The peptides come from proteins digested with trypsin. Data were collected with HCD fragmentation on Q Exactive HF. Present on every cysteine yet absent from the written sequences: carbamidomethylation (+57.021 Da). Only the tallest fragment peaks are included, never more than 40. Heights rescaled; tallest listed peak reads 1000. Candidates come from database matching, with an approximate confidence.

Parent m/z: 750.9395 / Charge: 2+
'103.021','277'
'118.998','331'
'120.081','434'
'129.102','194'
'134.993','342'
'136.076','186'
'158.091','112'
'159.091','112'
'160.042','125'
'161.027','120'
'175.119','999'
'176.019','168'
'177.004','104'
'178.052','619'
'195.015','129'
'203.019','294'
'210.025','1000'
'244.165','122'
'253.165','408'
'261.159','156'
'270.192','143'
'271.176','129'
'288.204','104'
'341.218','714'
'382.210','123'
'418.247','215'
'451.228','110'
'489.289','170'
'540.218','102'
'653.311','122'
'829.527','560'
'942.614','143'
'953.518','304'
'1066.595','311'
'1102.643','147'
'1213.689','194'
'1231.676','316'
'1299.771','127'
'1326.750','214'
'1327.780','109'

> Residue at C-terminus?
Arginine, symbol R.

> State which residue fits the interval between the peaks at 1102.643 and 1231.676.
Observed 129.033, residue mass 129.043, matched to glutamate (E).

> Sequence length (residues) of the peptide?
12 amino acid residues.

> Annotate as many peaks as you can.
175.119 is y(1) +R, 288.204 is y(2) +L, 829.527 is y(7), 942.614 is y(8) +L, 1102.643 is y(9) +C, 1231.676 is y(10) +E, 270.192 is b(2) +LR, 953.518 is b(8), 1066.595 is b(9) +I, 1213.689 is b(10) +F, 1326.750 is b(11) +L, 158.091 is y(1)-NH3, 271.176 is y(2)-NH3, 418.247 is y(3)-NH3, 253.165 is b(2)-NH3, 382.210 is b(3)-NH3, 261.159 is int(IF), 120.081 is immonium F

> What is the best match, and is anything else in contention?
LRECLPLAIFLR
Match confidence: near certain, 99%

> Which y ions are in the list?
y1, y2, y7, y8, y9 and y10.

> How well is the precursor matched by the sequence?
Computed m/z 750.9396, giving -0.1 ppm error.

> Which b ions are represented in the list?
b2, b8, b9, b10 and b11.

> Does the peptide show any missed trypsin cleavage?
The count is 1, after R2.